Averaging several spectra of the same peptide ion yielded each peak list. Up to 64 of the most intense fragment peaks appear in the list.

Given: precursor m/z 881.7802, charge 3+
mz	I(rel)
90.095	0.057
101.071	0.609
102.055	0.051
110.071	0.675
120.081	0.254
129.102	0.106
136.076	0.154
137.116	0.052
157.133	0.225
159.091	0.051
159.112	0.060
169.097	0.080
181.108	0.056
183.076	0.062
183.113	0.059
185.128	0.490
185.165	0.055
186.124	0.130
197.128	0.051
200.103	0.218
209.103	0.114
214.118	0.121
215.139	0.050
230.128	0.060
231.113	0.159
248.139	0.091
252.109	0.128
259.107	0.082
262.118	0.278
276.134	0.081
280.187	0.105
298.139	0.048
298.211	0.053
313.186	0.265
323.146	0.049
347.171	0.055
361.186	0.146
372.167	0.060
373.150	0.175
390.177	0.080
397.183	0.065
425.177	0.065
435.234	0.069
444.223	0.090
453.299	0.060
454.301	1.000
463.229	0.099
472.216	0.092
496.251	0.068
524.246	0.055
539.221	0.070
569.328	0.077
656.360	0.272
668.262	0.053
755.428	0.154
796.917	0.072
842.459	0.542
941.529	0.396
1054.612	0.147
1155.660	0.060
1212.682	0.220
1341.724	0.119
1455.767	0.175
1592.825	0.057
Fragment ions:
| m/z | ion |
|---|---|
| 101.071 | Imm-Q |
| 102.055 | Imm-E |
| 110.071 | Imm-H |
| 120.081 | Imm-F |
| 157.133 | a2 |
| 185.128 | b2 |
| 186.124 | y3-NH3^2 |
| 313.186 | b3 |
| 323.146 | int AHN |
| 347.171 | int AQF |
| 425.177 | int SEAH |
| 656.360 | b6-H2O |
| 755.428 | b7-H2O |
| 842.459 | b8-H2O |
Sequence: IAQFN[Deamidated]VVSEAHNEGTIVSVSDGVIR[Deamidated] (35%) or IAQFNVVSEAHN[Deamidated]EGTIVSVSDGVIR[Deamidated] (25%) or something unlisted (40%)

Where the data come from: Species of origin: Escherichia coli. Fragmentation technique: HCD.